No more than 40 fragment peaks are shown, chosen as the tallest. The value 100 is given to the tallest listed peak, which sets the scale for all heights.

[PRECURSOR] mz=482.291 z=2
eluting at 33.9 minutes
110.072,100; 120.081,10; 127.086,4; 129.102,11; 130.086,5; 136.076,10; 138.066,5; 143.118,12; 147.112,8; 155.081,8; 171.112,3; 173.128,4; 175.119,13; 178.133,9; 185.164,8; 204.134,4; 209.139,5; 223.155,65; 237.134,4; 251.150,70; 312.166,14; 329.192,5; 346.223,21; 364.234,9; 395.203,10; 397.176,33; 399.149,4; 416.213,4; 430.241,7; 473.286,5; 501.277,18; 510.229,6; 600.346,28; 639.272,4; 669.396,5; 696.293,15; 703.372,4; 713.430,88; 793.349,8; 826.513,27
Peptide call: HLLVATPGR, probability 0.99
Intensity explained: 74%
Bond coverage: 7 of 8
Observed mass: 962.567 Da
Order not fixed by the main ion series: P7-G8
Fragment assignments:
110.072,100 immonium H; 120.081,10 ?; 127.086,4 PG-CO internal; 129.102,11 ?; 130.086,5 ?; 136.076,10 ?; 138.066,5 ?; 143.118,12 VA-CO internal; 147.112,8 ?; 155.081,8 PG internal; 171.112,3 VA internal; 173.128,4 ?; 175.119,13 y1+; 178.133,9 ?; 185.164,8 ?; 204.134,4 ?; 209.139,5 ?; 223.155,65 a2+; 237.134,4 ?; 251.150,70 b2+; 312.166,14 y3-NH3+; 329.192,5 y3+; 346.223,21 b3-H2O+; 364.234,9 b3+; 395.203,10 ?; 397.176,33 ?; 399.149,4 ?; 416.213,4 ?; 430.241,7 y4+; 473.286,5 parent-H2O++; 501.277,18 y5+; 510.229,6 ?; 600.346,28 y6+; 639.272,4 ?; 669.396,5 ?; 696.293,15 ?; 703.372,4 ?; 713.430,88 y7+; 793.349,8 ?; 826.513,27 y8+

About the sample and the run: In terms of species, the sample is from Homo sapiens. Sample details: material: tumor tissue; clinical group: papillary craniopharyngioma. The digesting enzyme was trypsin. The measurements used Q Exactive Plus as the mass spectrometer and HCD for fragmentation.